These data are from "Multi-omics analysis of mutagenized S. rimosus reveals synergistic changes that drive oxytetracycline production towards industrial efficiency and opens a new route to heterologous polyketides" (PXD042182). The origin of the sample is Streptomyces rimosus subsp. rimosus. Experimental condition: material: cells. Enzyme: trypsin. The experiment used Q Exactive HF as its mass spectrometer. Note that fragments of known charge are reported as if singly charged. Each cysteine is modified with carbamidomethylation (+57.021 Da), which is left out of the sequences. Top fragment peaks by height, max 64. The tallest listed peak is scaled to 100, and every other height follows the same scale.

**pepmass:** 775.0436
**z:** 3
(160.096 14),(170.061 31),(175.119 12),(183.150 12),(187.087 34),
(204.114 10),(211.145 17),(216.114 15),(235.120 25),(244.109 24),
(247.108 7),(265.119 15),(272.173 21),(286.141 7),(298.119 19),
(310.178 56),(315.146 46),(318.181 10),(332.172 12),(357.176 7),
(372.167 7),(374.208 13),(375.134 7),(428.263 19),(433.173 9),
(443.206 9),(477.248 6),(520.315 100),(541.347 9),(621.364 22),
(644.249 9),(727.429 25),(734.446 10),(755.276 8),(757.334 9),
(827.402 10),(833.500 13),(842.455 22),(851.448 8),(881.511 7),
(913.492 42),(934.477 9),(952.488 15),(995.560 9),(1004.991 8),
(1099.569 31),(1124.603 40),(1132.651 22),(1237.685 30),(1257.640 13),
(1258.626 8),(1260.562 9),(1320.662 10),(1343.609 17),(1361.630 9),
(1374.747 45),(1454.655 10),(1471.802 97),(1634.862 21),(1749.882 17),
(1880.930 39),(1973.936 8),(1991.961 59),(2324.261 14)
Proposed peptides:
1) AGWQMDYPHIENFLTPLYK | high
Mods: none; Chemical formula: C110H155N25O29S; Calculated mass: 2322.1143 Da; Precursor error: -2.3 ppm; Share of listed intensity explained: 57%; Backbone bonds with an ion: 14 of 18; Organism: Streptomyces rimosus; Order not fixed by the main ion series: A1-W3, P16-L17, Y18-K19
Fragment annotation: 183.15 -> int PL-CO, 211.15 -> int PL, 216.11 -> int GW-CO, 235.12 -> int PH, 244.11 -> int GW, 310.18 -> y2, 315.15 -> b3, 357.18 -> int IEN, 372.17 -> int GWQ, 374.21 -> int PLY, 375.13 -> int QMD, 443.21 -> b4, 477.25 -> int PHIE, 520.32 -> y4, 621.36 -> y5, 734.45 -> y6, 881.51 -> y7, 995.56 -> y8, 1004.99 -> y16++, 1124.60 -> y9, 1237.69 -> y10, 1374.75 -> y11, 1471.80 -> y12, 1634.86 -> y13, 1749.88 -> y14, 1880.93 -> y15, 1991.96 -> y16-NH3